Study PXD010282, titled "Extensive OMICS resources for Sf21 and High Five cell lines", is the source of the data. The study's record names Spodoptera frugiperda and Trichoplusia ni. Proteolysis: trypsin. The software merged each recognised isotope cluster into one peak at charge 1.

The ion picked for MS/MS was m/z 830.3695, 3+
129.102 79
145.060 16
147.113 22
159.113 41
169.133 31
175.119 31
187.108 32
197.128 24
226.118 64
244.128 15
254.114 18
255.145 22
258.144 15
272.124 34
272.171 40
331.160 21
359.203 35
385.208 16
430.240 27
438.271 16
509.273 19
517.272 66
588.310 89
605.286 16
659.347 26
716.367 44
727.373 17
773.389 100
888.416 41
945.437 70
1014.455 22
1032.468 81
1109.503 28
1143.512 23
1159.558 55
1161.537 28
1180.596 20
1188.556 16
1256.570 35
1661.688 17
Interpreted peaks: y1+ = 175.119, y2+ = 272.171, y3+ = 359.203, y4+ = 430.240, y5+ = 517.272, y6+ = 588.310, y7+ = 659.347, y8+ = 716.367, y9+ = 773.389, y10+ = 888.416, y11+ = 945.437, y12+ = 1032.468, b2+ = 187.108, b3+ = 244.128, b4+ = 331.160, b12+ = 1143.512, y2-NH3+ = 255.145, y12-H2O+ = 1014.455, b3-H2O+ = 226.118, b6-H2O+ = 509.273, a2+ = 159.113, int GS = 145.060, int PV-CO = 169.133, int PV = 197.128
Peptide matches:
* SVGSPVLNGC[+57.0215]GDGGAESGDGGAASASPR [very high]
PTMs: carbamidomethylation on C10
Chemical formula: C97H157N33O42S
Calculated mass: 2488.0885 Da
Intensity explained: 69%
Backbone bonds with an ion: 16 of 27
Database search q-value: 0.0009
Protein match: Eukaryotic peptide chain release factor GTP-binding subunit ERF3A isoform X1 (LOC118264000, A0A2H1VE87)
Residues whose order the peaks leave open: S1-V2, P5-D12, G13-E16